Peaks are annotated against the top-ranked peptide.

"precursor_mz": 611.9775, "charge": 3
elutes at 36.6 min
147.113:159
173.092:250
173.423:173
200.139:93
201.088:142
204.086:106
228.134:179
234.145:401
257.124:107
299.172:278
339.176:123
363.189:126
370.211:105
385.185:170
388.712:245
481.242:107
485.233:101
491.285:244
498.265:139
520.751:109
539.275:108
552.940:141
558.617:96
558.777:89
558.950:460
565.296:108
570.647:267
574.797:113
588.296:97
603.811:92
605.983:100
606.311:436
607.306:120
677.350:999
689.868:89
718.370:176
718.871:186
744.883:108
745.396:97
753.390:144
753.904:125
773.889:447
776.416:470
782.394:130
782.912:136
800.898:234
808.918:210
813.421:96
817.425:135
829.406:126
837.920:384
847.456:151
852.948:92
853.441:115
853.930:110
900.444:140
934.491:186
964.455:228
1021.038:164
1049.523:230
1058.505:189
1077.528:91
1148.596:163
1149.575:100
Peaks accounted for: y1 147.113, y3-H2O++ 173.092, y2 234.145, QQ internal 257.124, y6++ 339.176, y3 363.189, y7++ 388.712, y4 491.285, b10-H2O++ 520.751, y5-H2O 588.296, precursor-H2O+++ 605.983, y5 606.311, y6 677.350, y13++ 718.370, y13++ 13C 718.871, y14-NH3++ 773.889, y7 776.416, y14++ 782.394, b15++ 800.898, y15-NH3++ 837.920, b10 1058.505
Call: AAQQTK[Acetyl]VDSSVADKESK, likely
Neutral mass: 1832.911 Da

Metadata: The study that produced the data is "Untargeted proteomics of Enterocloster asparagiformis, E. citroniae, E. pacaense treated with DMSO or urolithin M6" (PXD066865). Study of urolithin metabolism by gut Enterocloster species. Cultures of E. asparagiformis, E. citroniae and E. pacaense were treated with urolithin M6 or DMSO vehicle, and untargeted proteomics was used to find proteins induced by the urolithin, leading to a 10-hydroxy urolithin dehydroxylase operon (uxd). Sample conditions: material: cell lysate; treatment: vehicle (DMSO); time: 4 h. Proteins were proteolysed with trypsin. Source instrument: Orbitrap Fusion.